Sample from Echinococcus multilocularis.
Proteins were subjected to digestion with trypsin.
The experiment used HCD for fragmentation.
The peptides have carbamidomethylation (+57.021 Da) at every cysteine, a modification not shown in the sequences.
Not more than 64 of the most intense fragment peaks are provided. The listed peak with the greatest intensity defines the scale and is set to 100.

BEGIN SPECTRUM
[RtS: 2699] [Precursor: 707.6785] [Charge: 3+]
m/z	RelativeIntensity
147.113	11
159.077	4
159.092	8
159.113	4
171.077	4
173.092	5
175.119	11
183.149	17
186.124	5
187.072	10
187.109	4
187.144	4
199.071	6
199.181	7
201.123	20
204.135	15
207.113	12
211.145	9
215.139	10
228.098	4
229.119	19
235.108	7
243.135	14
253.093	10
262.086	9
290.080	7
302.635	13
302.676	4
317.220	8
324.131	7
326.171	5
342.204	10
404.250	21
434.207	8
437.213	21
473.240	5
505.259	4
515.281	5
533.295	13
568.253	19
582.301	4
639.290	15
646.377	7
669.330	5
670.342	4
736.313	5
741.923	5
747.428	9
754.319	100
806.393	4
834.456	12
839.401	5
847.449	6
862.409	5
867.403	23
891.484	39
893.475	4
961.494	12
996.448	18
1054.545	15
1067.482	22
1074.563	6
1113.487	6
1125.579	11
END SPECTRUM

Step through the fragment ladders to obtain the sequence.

For precursor m/z 707.6785 and charge 3+: neutral mass 2120.014 Da.

y fragments, read from the C-terminus, starting with one water and one proton (19.018):
y1 147.113: +128.095 = K
y2 204.135: +57.022 = G
y3 317.220: +113.085 = L/I
y4 404.250: +87.030 = S
y5 533.295: +129.045 = E
y6 646.377: +113.082 = L/I
y7 747.428: +101.051 = T
y8 834.456: +87.028 = S
y9 891.484: +57.028 = G
y10 1054.545: +163.061 = Y
y11 1125.579: +71.034 = A
Gap between the last y ion and the whole peptide (MH+): 995.44 = residues left unassigned

The b series is read from the N-terminus and starts from a proton (1.007):
b2 253.093: +252.086 = a gap consistent with D + H
b3 324.131: +71.038 = A
b4 437.213: +113.082 = L/I
b5 568.253: +131.040 = M
b6 639.290: +71.037 = A
b7 754.319: +115.029 = D
b8 867.403: +113.084 = L/I
b9 996.448: +129.045 = E
b10 1067.482: +71.034 = A

Partial sequence: (252.086 Da)ALMADLEAYGSTLESLGK. Mass does not tell L from I, so L stands for either.

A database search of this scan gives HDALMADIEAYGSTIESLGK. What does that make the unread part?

HD accounts for the 252.086 gap (calc. 252.086).
Whole peptide: calculated 2120.010 Da, measured 2120.014.

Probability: 99%
Assigned peaks: 754.319: b7, 891.484: y9, 867.403: b8, 1067.482: b10, 404.250: y4, 437.213: b4, 201.123: int SL, 568.253: b5, 229.119: int DI, 996.448: b9, 639.290: b6, 1054.545: y10, 204.135: y2, 243.135: int IE, 533.295: y5, 207.113: int AY-CO, 834.456: y8, 1125.579: y11, 147.113: y1, 187.072: int DA, 215.139: int TI, 253.093: b2, 747.428: y7, 317.220: y3, 434.207: b8++, 235.108: int AY, 324.131: b3, 646.377: y6, 186.124: y2-H2O, 736.313: b7-H2O, 515.281: y5-H2O, 187.144: int TI-CO, 159.077: int DA-CO, 159.113: y3++, 187.109: y2-NH3